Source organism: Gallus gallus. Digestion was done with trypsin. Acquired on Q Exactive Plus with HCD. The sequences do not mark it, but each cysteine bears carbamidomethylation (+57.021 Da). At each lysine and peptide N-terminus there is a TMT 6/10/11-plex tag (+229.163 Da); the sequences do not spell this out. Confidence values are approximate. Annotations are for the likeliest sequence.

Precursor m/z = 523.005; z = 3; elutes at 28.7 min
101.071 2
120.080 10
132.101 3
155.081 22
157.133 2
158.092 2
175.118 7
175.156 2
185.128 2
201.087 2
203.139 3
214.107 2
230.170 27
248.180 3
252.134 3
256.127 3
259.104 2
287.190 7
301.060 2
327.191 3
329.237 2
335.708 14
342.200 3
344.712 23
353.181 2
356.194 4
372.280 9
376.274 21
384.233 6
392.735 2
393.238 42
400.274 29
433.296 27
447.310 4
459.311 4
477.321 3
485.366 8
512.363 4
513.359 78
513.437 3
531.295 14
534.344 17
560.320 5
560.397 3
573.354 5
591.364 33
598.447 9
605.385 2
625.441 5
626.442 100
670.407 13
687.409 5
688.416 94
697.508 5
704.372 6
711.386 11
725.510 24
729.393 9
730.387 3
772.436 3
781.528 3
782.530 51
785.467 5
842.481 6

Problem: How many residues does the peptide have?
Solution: It contains 12 residues.

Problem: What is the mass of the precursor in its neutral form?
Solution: The expression (m/z − 1.00728) × 3 evaluates to 1565.993 Da.

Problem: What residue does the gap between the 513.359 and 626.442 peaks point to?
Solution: Observed difference: 113.083. Matching residue: leucine or isoleucine (L/I). Residue mass: 113.084.

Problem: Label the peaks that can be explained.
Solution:
155.081: int(GP)
230.170: tag ion
252.134: int(GPP)
256.127: int(PGT)
287.190: b1
335.708: y5-H2O^2
344.712: y5^2
353.181: int(PPGT)
372.280: a2
376.274: y1
384.233: y6-H2O^2
393.238: y6^2
400.274: b2
433.296: y2
485.366: a3
513.359: b3
534.344: y3
573.354: y4-H2O
591.364: y4
598.447: a4
626.442: b4
670.407: y5-H2O
688.416: y5
725.510: b5
782.530: b6
785.467: y6

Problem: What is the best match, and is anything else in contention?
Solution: GILLVGPPGTGK
Estimated probability: 0.99

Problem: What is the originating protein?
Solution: ATP-dependent zinc metalloprotease YME1L1 (YME1L1, Q5ZIG8), residues 323 to 334.